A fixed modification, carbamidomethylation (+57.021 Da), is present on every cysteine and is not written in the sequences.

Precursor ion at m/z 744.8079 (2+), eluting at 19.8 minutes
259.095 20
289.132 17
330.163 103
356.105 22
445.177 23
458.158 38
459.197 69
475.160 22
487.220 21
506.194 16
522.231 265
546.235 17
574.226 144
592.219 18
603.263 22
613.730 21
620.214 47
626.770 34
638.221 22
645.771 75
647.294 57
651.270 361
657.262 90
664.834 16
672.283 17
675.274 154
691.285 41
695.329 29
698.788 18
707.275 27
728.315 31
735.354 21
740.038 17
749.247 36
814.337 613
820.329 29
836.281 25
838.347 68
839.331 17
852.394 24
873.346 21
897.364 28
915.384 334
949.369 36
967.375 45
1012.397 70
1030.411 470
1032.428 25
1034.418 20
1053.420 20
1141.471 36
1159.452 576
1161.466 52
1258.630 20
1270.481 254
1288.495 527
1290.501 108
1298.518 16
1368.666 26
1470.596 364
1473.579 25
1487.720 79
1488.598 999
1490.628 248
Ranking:
1. SLEEDTYESEMR 99%
Mass error: -4.9 ppm
Share of listed intensity explained: 59%
Backbone bonds with an ion: 7 of 11
Protein match: DUF3824 domain-containing protein (PDIGIT_LOCUS8536, A0A9W4UGU3)
Protein's organism: Periconia digitata
Neutral mass: 1487.601 Da
Stretches of unproven order: S1-L2, S9-R12
Marked peaks: y2-NH3 at 289.132, b3 at 330.163, y4 at 522.231, a5 at 546.235, b5 at 574.226, y5 at 651.270, b6-H2O at 657.262, b6 at 675.274, y6 at 814.337, b7-H2O at 820.329, b7 at 838.347, y7-H2O at 897.364, y7 at 915.384, b8-H2O at 949.369, b8 at 967.375, y8-H2O at 1012.397, y8 at 1030.411, y9 at 1159.452, y10-H2O at 1270.481, y10 at 1288.495

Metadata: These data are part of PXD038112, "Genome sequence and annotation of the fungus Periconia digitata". The sample originates from Periconia digitata. The peptides come from proteins digested with trypsin. Recorded on timsTOF Pro.